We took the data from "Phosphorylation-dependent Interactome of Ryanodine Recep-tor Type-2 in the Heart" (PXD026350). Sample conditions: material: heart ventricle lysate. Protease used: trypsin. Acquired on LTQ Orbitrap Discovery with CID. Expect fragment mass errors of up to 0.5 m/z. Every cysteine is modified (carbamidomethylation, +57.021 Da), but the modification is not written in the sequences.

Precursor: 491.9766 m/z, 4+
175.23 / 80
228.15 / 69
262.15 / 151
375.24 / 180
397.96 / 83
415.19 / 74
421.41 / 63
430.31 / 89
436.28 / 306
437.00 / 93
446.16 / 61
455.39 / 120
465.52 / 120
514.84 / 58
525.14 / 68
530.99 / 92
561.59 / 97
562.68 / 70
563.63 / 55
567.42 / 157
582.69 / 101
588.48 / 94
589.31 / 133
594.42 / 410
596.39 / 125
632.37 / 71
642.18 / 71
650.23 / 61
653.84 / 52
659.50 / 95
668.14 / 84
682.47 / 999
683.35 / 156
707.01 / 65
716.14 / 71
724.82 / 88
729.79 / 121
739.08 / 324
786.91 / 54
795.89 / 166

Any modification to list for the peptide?
Yes. Modification(s): oxidation on M3 and oxidation on M9.

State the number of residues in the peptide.
Residues: 17.

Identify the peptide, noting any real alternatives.
AIM(+15.99)HHEGHM(+15.99)DDGLNLSR
Match confidence: 98%

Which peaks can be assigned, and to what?
175.23,y1
262.15,y2
375.24,y3
397.96,b10^3
436.28,b11^3 or y8-H2O^2
455.39,b12^3
465.52,b8^2
594.42,y15^3
596.39,b10^2
653.84,b11^2
659.50,y6
682.47,b12^2
729.79,b13-H2O^2
739.08,b13^2
786.91,b14-H2O^2
795.89,b14^2

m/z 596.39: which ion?
The peak at m/z 596.39 is assigned to b10^2, which represents the first 10 residues (AIMHHEGHMD), charge 2+.

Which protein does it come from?
Ryanodine receptor 2 (Ryr2, E9Q401), residues 391 to 407.